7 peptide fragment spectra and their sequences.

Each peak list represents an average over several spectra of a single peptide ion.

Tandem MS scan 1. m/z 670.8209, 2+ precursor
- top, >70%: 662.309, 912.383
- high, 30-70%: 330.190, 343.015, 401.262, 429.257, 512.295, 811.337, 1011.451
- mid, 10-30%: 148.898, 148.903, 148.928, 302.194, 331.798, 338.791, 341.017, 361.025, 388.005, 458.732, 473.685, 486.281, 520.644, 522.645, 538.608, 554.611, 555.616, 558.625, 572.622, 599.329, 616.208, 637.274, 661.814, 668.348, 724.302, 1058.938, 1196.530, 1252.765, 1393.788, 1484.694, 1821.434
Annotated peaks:
637.274	y5
724.302	y6
811.337	y7
912.383	y8
1011.451	y9
330.190	b2
429.257	b3
512.295	b4-H2O
599.329	b5-H2O
302.194	a2
401.262	a3
661.814	prec-H2O^2
662.309	prec-NH3^2
Putative peptide: [+144.1021]-GQVTSSC[+57.0215]SSQR
Confidence in the match: 99%
Calculated mass: 1339.6272 Da

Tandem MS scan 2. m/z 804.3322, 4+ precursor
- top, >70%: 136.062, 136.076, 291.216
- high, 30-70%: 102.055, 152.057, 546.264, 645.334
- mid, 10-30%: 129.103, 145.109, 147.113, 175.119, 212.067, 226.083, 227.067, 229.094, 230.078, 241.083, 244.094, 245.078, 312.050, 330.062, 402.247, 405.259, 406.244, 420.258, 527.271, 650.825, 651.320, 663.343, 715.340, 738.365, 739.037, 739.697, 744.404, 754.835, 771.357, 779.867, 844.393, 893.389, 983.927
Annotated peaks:
291.216	y1
420.258	y2
663.343	y4
893.389	y6
402.247	y2-H2O
645.334	y4-H2O
650.825	b9-H3PO4^2
715.340	b10-H3PO4^2
844.393	b12-H3PO4^2
779.867	prec-H3PO4^4
102.055	imm. E
136.076	imm. Y
145.109	tag ion
651.320	b9-H3PO4^2 isotope
Putative peptide: [+144.1021]-K[+144.1021]NEQQS[+79.9663]AEDEEEYDEEDDNEEK[+144.1021]
Confidence in the match: 90%
Calculated mass: 3213.2996 Da

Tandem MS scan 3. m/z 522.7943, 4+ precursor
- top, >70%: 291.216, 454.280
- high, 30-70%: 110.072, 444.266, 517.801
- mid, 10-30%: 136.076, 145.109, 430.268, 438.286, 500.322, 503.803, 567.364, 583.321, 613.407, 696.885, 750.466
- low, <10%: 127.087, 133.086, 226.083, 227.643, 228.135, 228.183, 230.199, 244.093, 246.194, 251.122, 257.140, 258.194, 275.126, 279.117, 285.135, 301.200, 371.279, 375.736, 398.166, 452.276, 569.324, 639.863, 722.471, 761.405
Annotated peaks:
291.216	y1
454.280	y2
227.643	y2^2
567.364	y3
258.194	b1
371.279	b2
500.322	b3
613.407	b4
750.466	b5
375.736	b5^2
444.266	b6^2
517.801	b7^2
583.321	b8^2
639.863	b9^2
696.885	b10^2
761.405	b11^2
230.199	a1
722.471	a5
226.083	int. NE-H2O
228.135	int. LN
244.093	int. NE
251.122	int. FM-CO
257.140	int. HF-CO
275.126	int. HH
279.117	int. FM
285.135	int. HF
110.072	imm. H
136.076	imm. Y
145.109	tag ion
Putative peptide: [+144.1021]-IIEIHHFMLNELYK[+144.1021]
Confidence in the match: 99%
Calculated mass: 2087.1481 Da

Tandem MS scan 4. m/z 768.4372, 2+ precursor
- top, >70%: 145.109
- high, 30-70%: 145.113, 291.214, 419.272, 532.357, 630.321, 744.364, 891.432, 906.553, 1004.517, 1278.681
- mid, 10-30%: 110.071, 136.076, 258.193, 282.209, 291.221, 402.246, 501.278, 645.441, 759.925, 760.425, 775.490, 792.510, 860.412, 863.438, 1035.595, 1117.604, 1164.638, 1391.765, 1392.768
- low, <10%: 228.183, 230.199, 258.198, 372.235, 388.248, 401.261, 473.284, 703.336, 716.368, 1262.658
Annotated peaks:
291.214	y1
419.272	y2
532.357	y3
645.441	y4
792.510	y5
906.553	y6
1035.595	y7
1164.638	y8
1278.681	y9
258.193	b1
372.235	b2
501.278	b3
630.321	b4
744.364	b5
891.432	b6
1004.517	b7
1117.604	b8
401.261	y2-H2O
402.246	y2-NH3
775.490	y5-NH3
388.248	y5-NH3^2
230.199	a1
473.284	a3
716.368	a5
863.438	a6
759.925	prec-NH3^2
145.109	tag ion
760.425	prec-NH3^2 isotope
Putative peptide: [+144.1021]-INEENFLLQK[+144.1021]
Confidence in the match: 99%
Calculated mass: 1534.8599 Da

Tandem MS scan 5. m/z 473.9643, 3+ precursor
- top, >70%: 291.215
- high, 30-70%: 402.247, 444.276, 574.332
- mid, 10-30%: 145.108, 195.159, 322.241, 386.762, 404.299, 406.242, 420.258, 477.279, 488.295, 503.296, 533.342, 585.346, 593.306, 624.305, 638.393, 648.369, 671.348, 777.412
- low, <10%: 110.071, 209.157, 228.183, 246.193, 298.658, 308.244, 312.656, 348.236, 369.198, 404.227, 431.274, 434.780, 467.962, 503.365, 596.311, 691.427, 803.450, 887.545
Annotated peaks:
291.215	y1
420.258	y2
533.342	y3
648.369	y4
777.412	y5
209.157	b1^2
322.241	b3^2
386.762	b4^2
887.545	b5
444.276	b5^2
402.247	y2-H2O
467.962	prec-H2O^3
145.108	tag ion
Putative peptide: [+144.1021]-K[+144.1021]LLEDIEK[+144.1021]
Confidence in the match: 99%
Calculated mass: 1418.8710 Da

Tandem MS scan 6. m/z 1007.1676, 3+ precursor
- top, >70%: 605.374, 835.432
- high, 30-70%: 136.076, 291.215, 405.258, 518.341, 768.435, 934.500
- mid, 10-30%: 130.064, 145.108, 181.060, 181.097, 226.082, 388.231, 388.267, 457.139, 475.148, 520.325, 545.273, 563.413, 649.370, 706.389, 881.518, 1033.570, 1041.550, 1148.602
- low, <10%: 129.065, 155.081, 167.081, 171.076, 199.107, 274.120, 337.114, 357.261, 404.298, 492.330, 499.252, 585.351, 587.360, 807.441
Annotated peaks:
291.215	y1
405.258	y2
518.341	y3
605.374	y4
768.435	y5
881.518	y6
1041.550	y7
357.261	b2
520.325	b3
649.370	b4
706.389	b5
835.432	b6
934.500	b7
1033.570	b8
1148.602	b9
388.231	y2-NH3
587.360	y4-H2O
492.330	a3
807.441	a6
274.120	int. C[+57.0215]L
136.076	imm. Y
145.108	tag ion
Putative peptide: [+144.1021]-LVYEGEVVDMVVEENEC[+57.0215]LYSLNK[+144.1021]
Confidence in the match: 99%
Calculated mass: 3018.4810 Da

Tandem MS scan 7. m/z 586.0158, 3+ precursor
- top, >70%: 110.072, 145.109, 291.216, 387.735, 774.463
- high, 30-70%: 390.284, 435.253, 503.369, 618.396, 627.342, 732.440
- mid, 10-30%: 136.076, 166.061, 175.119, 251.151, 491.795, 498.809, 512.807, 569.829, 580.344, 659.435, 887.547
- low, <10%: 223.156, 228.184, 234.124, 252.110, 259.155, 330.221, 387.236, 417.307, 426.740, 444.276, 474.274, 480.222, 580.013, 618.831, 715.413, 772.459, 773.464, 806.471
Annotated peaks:
291.216	y1
390.284	y2
503.369	y3
618.396	y4
732.440	y5
435.253	y6^2
491.795	y7^2
417.307	b1
659.435	b3
330.221	b3^2
774.463	b4
387.735	b4^2
887.547	b5
444.276	b5^2
512.807	b6^2
569.829	b7^2
627.342	b8^2
715.413	y5-NH3
426.740	y6-NH3^2
618.831	b8-NH3^2
580.013	prec-H2O^3
580.344	prec-NH3^3
223.156	int. IH-CO
251.151	int. IH
252.110	int. HN
480.222	int. DIHN
110.072	imm. H
145.109	tag ion
Putative peptide: [+144.1021]-K[+144.1021]IEDIHNDIVK[+144.1021]
Confidence in the match: 99%
Calculated mass: 1755.0256 Da
Source protein: Thymidylate kinase (TMK, Q8I4S1)
Species: Plasmodium falciparum

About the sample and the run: Taxon: Plasmodium falciparum. Fragmentation was carried out by HCD.